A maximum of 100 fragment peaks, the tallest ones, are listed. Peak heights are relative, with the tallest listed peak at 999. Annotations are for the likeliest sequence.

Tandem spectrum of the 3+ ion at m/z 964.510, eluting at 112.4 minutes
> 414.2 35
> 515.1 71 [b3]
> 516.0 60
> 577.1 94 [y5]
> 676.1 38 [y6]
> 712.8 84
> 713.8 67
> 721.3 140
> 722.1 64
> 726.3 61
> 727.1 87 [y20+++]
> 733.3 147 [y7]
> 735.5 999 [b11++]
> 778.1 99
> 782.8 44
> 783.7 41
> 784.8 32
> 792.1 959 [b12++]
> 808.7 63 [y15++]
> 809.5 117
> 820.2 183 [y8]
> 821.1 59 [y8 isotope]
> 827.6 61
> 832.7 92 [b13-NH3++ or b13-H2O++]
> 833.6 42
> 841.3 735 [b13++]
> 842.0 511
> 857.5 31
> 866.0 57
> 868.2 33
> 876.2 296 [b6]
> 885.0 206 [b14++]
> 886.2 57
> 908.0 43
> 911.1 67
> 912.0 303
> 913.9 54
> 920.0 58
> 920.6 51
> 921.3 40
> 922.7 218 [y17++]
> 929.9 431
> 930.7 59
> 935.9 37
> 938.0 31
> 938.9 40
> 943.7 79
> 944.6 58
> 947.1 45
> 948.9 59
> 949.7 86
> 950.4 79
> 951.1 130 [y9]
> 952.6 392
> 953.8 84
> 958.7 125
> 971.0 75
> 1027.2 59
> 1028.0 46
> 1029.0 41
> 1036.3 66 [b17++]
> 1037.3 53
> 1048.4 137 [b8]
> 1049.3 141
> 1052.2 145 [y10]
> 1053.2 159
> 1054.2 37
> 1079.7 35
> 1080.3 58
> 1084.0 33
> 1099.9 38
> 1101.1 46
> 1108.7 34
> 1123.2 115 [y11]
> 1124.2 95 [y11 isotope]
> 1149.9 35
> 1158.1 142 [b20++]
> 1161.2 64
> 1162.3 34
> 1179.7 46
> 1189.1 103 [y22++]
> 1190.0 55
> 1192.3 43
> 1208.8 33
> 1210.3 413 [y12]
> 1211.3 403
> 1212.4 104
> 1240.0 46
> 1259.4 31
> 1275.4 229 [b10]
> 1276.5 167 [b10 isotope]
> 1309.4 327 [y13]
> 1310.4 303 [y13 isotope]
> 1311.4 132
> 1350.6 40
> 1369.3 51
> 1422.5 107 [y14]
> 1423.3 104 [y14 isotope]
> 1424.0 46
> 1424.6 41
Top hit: [+229.1629]-LATPTYGDLNH[+57.0215]LVSATMSGVTTSLR
Probability: 0.90
Alternative assignments: none
Formula: C122[13C]4H208N33[15N]O41S
Calculated mass: 2890.5061 Da
Matched intensity: 54%
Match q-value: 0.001
Protein's organism: Mus musculus
Neutral mass: 2890.508 Da
Order not shown by the fragments: L1-T3, P4-T5, G7-D8, L9-N10, T21-R25

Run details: The sample under study is from Mus musculus. Proteins were subjected to digestion with trypsin. Precursor fragmentation: CID. Fragment m/z values are accurate only to about 0.5.